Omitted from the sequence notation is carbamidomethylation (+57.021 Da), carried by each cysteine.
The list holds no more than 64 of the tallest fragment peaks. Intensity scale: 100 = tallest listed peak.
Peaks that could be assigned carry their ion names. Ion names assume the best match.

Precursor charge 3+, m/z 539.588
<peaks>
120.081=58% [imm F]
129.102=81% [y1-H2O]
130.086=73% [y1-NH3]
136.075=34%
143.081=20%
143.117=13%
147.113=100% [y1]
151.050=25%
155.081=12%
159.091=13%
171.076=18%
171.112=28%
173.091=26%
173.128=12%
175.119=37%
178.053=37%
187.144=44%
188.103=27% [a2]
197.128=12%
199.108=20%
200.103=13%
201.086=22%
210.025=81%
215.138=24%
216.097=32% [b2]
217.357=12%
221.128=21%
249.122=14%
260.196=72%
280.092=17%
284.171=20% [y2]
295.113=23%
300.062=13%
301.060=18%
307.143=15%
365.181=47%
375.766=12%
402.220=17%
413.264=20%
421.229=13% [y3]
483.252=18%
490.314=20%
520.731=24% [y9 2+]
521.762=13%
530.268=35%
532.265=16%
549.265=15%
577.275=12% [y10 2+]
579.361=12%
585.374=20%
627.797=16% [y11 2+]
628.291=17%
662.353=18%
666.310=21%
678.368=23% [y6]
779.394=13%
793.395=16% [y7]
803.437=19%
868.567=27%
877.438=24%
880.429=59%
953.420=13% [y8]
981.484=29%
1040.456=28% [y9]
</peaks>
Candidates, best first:
  NTFTLSCDGSLHHK, 99%
Mods: only the fixed ones
Molecular formula: C68H105N21O23S
Matched intensity: 32%
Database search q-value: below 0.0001
Taxon: Mus musculus

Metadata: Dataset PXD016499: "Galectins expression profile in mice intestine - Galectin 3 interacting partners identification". Source species: Mus musculus. The sample: strain: C57BL/6; material: jejunum enterocytes. Digestion enzyme: trypsin. Which fragmentation method? HCD.